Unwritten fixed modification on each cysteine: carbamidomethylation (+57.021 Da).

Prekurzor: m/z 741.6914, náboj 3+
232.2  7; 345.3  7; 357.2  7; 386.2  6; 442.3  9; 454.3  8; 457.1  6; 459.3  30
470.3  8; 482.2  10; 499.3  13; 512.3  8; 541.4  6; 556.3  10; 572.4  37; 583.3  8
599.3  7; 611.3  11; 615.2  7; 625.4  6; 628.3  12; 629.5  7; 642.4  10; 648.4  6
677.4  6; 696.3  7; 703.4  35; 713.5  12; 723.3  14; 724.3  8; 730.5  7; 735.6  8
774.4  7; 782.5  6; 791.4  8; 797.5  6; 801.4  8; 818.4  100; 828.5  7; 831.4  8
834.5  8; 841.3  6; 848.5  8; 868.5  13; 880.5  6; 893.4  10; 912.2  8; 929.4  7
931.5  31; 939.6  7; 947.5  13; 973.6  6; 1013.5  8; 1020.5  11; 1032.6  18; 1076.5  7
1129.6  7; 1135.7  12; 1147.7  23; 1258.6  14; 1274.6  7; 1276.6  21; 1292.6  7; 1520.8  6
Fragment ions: 232.2 y2 +GR; 345.3 y3 +I; 459.3 y4 +N; 572.4 y5 +L; 703.4 y6 +M; 818.4 y7 +D; 931.5 y8 +L; 1032.6 y9 +T; 1147.7 y10 +D; 1276.6 y11 +E; 386.2 b4; 499.3 b5 +L; 628.3 b6 +E; 791.4 b7 +Y; 848.5 b8 +G; 947.5 b9 +V; 1076.5 b10 +E; 1292.6 b12 +DT; 1520.8 b14 +LD; 442.3 y4-NH3; 801.4 y7-NH3; 1129.6 y10-H2O; 1258.6 y11-H2O; 482.2 b5-NH3; 611.3 b6-NH3; 774.4 b7-NH3; 831.4 b8-NH3; 929.4 b9-H2O; 1274.6 b12-H2O
Peptide call: GDVNLEYGVEDTLDMLNIGR - 99%
Mods: none | Chemical formula: C94H151N25O35S | Monoisotopic mass: 2222.0525 Da | Precursor mass error: -0.1 ppm | Share of listed intensity explained: 63% | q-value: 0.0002 | Observed mass: 2222.052 Da | Stretches of unproven order: G1-N4, G19-R20

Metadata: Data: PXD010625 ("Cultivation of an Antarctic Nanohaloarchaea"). Conditions of this sample: run type: fraction series; organism: Candidatus Nanohaloarchaeum antarcticus with Halorubrum lacusprofundi (enrichment co-culture); material: cells (whole cell protein extract); extract: SDS-PAGE gel slice, in-gel trypsin digest; fraction: gel slice below 52 kDa. For digestion, trypsin was used. What were the spectra measured on? Orbitrap Fusion Lumos. Fragment tolerance: 0.5 m/z.